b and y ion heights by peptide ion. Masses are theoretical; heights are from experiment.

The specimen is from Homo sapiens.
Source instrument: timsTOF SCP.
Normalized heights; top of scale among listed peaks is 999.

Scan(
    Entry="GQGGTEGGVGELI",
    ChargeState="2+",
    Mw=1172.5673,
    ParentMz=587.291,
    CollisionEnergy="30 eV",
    mz=np.array([245.186, 401.178, 530.221, 587.242, 587.340, 644.263, 644.361, 743.332, 773.404, 800.353, 929.396, 1042.480]),
    h=np.array([740, 685, 999, 482, 496, 580, 552, 454, 398, 824, 496, 622]),
    ann=["y2", "b5", "b6", "b7", "y6", "b8", "y7", "b9", "y8", "b10", "b11", "b12"]
)

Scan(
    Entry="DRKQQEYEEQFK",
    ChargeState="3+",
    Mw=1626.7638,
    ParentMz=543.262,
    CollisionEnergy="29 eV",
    mz=np.array([272.135, 393.199, 422.240, 551.282, 656.347, 678.825, 680.325, 756.876, 785.390, 843.388, 948.453, 972.431]),
    h=np.array([881, 655, 672, 596, 554, 890, 789, 999, 621, 168, 420, 386]),
    ann=["b2", "b6^2+", "y3", "y4", "b5", "y10^2+", "y5", "y11^2+", "b6", "y6", "b7", "y7"]
)

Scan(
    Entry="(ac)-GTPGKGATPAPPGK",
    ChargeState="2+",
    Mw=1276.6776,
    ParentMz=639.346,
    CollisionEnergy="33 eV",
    mz=np.array([301.187, 398.240, 469.277, 483.256, 540.278, 566.330, 611.315, 667.377, 712.362, 738.414, 795.436, 880.452, 977.505]),
    h=np.array([243, 999, 250, 432, 64, 570, 205, 272, 189, 253, 352, 176, 234]),
    ann=["y3", "y4", "y5", "b5", "b6", "y6", "b7", "y7", "b8", "y8", "y9", "b10", "b11"]
)

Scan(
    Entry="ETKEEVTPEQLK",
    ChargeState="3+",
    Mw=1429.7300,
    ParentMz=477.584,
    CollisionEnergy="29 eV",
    mz=np.array([307.679, 358.203, 359.193, 388.255, 488.235, 517.298, 614.351, 617.278, 715.398, 716.346]),
    h=np.array([710, 626, 202, 999, 486, 302, 990, 421, 202, 329]),
    ann=["y5^2+", "y6^2+", "b3", "y3", "b4", "y4", "y5", "b5", "y6", "b6"]
)

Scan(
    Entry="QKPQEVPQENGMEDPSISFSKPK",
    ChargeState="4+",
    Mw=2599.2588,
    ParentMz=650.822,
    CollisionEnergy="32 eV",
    mz=np.array([244.166, 306.161, 347.200, 354.214, 355.695, 372.261, 403.742, 404.222, 447.258, 459.293, 468.251, 482.272, 495.785, 532.772, 553.298, 606.361, 611.315, 617.819, 618.304, 683.340, 683.825, 693.393, 710.383, 711.850, 768.872, 805.859, 806.477, 807.436, 833.393, 893.509, 897.422, 897.902, 935.495, 945.949, 990.562, 1064.537, 1105.589, 1234.631, 1235.601, 1236.607]),
    h=np.array([217, 190, 202, 197, 287, 399, 278, 217, 262, 190, 242, 128, 300, 300, 204, 410, 276, 208, 320, 291, 40, 999, 643, 264, 296, 260, 134, 168, 208, 242, 148, 253, 63, 251, 215, 114, 130, 152, 110, 220]),
    ann=["y2", "b5^2+", "y6^2+", "b3", "b6^2+", "y3", "y7^2+", "b7^2+", "y8^2+", "y4", "b8^2+", "b4", "y9^2+", "b9^2+", "y10^2+", "y5", "b5", "y11^2+", "b11^2+", "y12^2+", "b12^2+", "y6", "b6", "y13^2+", "y14^2+", "b14^2+", "y7", "b7", "y15^2+", "y8", "y16^2+", "b16^2+", "b8", "y17^2+", "y9", "b9", "y10", "y11", "b11", "y22^2+"]
)

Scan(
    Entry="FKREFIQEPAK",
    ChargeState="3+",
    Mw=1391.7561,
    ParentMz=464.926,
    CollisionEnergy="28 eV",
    mz=np.array([218.150, 315.203, 354.695, 411.237, 432.272, 444.245, 475.266, 539.788, 559.304, 561.314, 572.304, 588.314, 623.351, 623.833, 685.388, 708.383, 821.467, 832.456, 949.525, 961.499, 1078.568]),
    h=np.array([401, 754, 775, 550, 408, 761, 999, 727, 707, 517, 462, 238, 999, 849, 802, 877, 619, 211, 204, 61, 251]),
    ann=["y2", "y3", "b5^2+", "b6^2+", "b3", "y4", "b7^2+", "b8^2+", "y9^2+", "b4", "y5", "b9^2+", "y10^2+", "b10^2+", "y6", "b5", "b6", "y7", "b7", "y8", "b8"]
)

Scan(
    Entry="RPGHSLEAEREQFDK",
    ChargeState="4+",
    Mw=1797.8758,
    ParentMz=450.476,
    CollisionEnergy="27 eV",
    mz=np.array([224.624, 254.161, 262.140, 268.140, 311.183, 324.682, 389.204, 409.208, 411.709, 448.242, 476.230, 511.749, 535.274, 537.267, 567.294, 576.270, 631.815, 632.812, 648.358, 676.328, 695.845, 777.400, 822.410]),
    h=np.array([492, 379, 367, 457, 886, 780, 445, 308, 359, 390, 414, 464, 453, 207, 316, 898, 410, 382, 222, 999, 281, 238, 250]),
    ann=["b4^2+", "b2", "y2", "b5^2+", "b3", "b6^2+", "b7^2+", "y3", "y6^2+", "b4", "y7^2+", "y8^2+", "b5", "y4", "b10^2+", "y9^2+", "b11^2+", "y10^2+", "b6", "y11^2+", "b12^2+", "b7", "y6"]
)

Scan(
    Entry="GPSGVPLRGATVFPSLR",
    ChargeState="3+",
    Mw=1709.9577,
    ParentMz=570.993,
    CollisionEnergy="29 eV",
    mz=np.array([299.135, 375.235, 398.203, 472.288, 474.269, 552.320, 619.356, 657.388, 706.922, 718.425, 735.433, 778.949, 819.472, 827.475, 892.500]),
    h=np.array([295, 257, 177, 207, 287, 353, 304, 480, 279, 135, 121, 999, 121, 284, 218]),
    ann=["b4", "y3", "b5", "y4", "y9^2+", "y10^2+", "y5", "y12^2+", "y13^2+", "y6", "y14^2+", "y15^2+", "y7", "y16^2+", "b10"]
)

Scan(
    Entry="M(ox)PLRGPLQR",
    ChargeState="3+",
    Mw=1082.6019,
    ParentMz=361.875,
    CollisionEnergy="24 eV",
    mz=np.array([303.178, 416.262, 420.264, 468.791, 513.314, 570.336]),
    h=np.array([395, 390, 999, 721, 315, 289]),
    ann=["y2", "y3", "y7^2+", "y8^2+", "y4", "y5"]
)

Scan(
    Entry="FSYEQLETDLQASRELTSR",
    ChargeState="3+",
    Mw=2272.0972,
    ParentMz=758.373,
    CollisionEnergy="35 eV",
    mz=np.array([476.283, 524.281, 527.214, 655.272, 688.860, 753.381, 809.923, 873.953]),
    h=np.array([908, 471, 371, 586, 941, 768, 999, 215]),
    ann=["y4", "y9^2+", "b4", "b5", "y12^2+", "y13^2+", "y14^2+", "y15^2+"]
)